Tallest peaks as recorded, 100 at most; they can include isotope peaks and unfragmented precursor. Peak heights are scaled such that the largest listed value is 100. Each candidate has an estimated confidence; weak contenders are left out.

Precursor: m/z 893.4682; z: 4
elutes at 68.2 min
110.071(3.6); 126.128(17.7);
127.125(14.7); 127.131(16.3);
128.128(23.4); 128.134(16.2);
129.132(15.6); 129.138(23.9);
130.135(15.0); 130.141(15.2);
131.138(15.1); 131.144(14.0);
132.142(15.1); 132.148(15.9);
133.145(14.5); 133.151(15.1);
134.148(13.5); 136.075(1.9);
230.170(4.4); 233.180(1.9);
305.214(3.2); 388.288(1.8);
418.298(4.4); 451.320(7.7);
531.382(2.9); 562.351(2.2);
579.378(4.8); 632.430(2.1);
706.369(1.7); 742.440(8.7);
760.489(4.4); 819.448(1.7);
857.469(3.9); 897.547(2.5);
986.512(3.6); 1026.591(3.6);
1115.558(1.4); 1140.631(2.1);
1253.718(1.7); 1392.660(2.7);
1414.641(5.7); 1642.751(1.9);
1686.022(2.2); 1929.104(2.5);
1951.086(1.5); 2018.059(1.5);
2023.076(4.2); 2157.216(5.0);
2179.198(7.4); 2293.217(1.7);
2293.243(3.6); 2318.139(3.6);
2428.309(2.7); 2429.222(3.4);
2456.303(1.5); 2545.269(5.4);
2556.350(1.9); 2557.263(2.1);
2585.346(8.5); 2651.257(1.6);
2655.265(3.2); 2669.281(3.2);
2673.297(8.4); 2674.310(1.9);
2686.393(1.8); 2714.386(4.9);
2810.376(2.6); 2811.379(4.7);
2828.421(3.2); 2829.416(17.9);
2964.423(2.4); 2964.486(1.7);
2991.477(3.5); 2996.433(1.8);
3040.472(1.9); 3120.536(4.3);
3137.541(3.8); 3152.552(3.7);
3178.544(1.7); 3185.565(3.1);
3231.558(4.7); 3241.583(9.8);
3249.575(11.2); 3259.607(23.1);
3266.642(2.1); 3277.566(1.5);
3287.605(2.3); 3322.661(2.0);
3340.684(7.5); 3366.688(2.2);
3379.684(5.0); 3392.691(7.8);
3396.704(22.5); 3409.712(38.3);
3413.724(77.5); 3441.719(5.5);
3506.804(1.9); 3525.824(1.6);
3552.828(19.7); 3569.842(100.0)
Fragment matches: [(451.320, "y1"), (579.378, "y2"), (742.440, "y3"), (857.469, "y4"), (986.512, "y5"), (1115.558, "y6"), (1392.660, "y8"), (1642.751, "y10"), (2318.139, "y13"), (2545.269, "y15"), (3040.472, "y19"), (418.298, "b1"), (531.382, "b2"), (632.430, "b3"), (760.489, "b4"), (897.547, "b5"), (1026.591, "b6"), (1140.631, "b7"), (1253.718, "b8"), (1686.022, "b9"), (1929.104, "b11"), (2179.198, "b13"), (2293.243, "b14"), (2456.303, "b15"), (2585.346, "b16"), (2714.386, "b17"), (2829.416, "b18"), (3120.536, "b20"), (562.351, "y2-NH3"), (2428.309, "a15"), (2686.393, "a17"), (110.071, "immonium H"), (136.075, "immonium Y"), (305.214, "whole tag"), (126.128, "reporter"), (127.125, "reporter"), (127.131, "reporter"), (128.128, "reporter"), (128.134, "reporter"), (129.132, "reporter"), (129.138, "reporter"), (130.135, "reporter"), (130.141, "reporter"), (131.138, "reporter"), (131.144, "reporter"), (132.142, "reporter"), (132.148, "reporter"), (133.145, "reporter"), (133.151, "reporter"), (134.148, "reporter")]
Candidate sequences:
1. (+304.21)-LLTQHENIK(+304.21)NEIDNYEEDYQK(+304.21) and a sodium ion in place of a proton (+21.982 Da), position not fixed by the fragments | 90%
Source protein: Spectrin beta chain (Sptbn1, A6JQC5) | Location: 1100-1120 | Species: Rattus norvegicus

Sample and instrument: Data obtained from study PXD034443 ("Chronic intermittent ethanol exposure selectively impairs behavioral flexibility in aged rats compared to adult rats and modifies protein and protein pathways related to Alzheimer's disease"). Sample origin: Rattus norvegicus. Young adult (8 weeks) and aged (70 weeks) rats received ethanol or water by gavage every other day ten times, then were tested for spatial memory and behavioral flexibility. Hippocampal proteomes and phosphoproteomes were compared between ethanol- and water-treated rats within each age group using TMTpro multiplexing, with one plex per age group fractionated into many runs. Recorded for this sample: material: hippocampus; time: young adult (8 weeks old at start); tmt mix: ethanol gavage and water gavage rats; fraction: 24. Protein digestion was performed with trypsin. Measurements were performed with Q Exactive HF as the instrument.